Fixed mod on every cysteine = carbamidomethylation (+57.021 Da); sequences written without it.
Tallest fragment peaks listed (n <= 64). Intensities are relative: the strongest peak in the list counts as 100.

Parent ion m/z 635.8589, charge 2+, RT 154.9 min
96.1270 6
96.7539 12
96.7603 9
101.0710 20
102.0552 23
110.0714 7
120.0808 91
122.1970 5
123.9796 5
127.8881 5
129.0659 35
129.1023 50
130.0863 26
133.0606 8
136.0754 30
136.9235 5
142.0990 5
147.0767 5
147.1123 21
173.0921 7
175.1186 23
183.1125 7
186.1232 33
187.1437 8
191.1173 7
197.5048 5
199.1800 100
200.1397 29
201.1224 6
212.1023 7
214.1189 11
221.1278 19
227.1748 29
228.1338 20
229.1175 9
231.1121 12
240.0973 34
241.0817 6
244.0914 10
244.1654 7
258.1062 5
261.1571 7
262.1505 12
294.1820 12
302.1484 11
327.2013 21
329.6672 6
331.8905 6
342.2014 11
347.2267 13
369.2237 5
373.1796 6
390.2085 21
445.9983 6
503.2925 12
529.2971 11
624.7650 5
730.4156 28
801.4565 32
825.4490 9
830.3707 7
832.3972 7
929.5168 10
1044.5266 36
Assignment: LIDQANLIQSR
How sure: 0.99
Runners-up: nothing close
Modified residues: none
Elemental formula: C54H95N17O18
Calculated monoisotopic mass: 1269.7041 Da
Precursor mass error: -0.7 ppm
Share of listed intensity explained: 29%
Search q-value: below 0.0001
Stretches of unproven order: N6-L7
Peak identities:
- 175.1186: y1
- 262.1505: y2
- 390.2085: y3
- 503.2925: y4
- 730.4156: y6
- 801.4565: y7
- 929.5168: y8
- 227.1748: b2
- 342.2014: b3
- 373.1796: y3-NH3
- 199.1800: a2
- 101.0710: Q immonium

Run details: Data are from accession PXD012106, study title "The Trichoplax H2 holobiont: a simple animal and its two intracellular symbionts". The sample analysed here came from Trichoplax sp. H2. The sample: material: whole animals. For digestion, trypsin was used. The fragmentation method was HCD, and the measurements were made on Q Exactive.